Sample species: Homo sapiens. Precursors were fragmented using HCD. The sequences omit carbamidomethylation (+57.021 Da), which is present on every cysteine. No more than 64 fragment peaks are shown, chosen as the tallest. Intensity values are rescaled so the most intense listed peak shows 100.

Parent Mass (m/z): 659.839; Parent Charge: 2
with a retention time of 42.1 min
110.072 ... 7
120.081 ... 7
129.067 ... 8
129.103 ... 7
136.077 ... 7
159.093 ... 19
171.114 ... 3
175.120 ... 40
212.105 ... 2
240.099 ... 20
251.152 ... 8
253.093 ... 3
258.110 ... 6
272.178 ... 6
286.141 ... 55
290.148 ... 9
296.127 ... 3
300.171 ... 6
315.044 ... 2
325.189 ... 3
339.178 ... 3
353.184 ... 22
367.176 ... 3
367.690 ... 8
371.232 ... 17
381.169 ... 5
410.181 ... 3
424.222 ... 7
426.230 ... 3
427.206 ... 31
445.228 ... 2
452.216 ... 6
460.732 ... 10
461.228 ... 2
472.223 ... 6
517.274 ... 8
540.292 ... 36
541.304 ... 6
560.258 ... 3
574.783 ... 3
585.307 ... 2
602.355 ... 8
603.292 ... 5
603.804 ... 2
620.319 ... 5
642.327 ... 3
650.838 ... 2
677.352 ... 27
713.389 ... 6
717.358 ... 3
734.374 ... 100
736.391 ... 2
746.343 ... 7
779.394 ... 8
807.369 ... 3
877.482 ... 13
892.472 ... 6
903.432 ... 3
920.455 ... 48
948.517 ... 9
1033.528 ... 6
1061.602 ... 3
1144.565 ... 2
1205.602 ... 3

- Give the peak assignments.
  110.072 = imm H, 159.093 = imm W, 171.114 = b2, 175.120 = y1, 251.152 = int. HL, 253.093 = int. HD, 272.178 = int. LW-CO, 286.141 = b3, 290.148 = y2, 300.171 = int. LW, 339.178 = y5++, 367.690 = y6++, 381.169 = int. WGH, 410.181 = y3-NH3, 427.206 = y3, 452.216 = y7-NH3++, 460.732 = y7++, 472.223 = int. GDLW, 517.274 = y8++, 540.292 = y4, 574.783 = y9++, 585.307 = b5, 603.292 = y10++, 642.327 = b6, 650.838 = prec-H2O++, 677.352 = y5, 734.374 = y6, 779.394 = b7, 892.472 = b8, 903.432 = y7-NH3, 920.455 = y7, 1033.528 = y8, 1144.565 = b10, 1205.602 = y10

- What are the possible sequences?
  IGDLWGHLHDR
Match confidence: 99%
Further peaks fit a co-eluting peptide: EQLAFQVEQVK/2 at m/z 659.86, with 258.110 = b2, 602.355 = y5, 717.358 = b6, 877.482 = y7, 948.517 = y8, 1061.602 = y9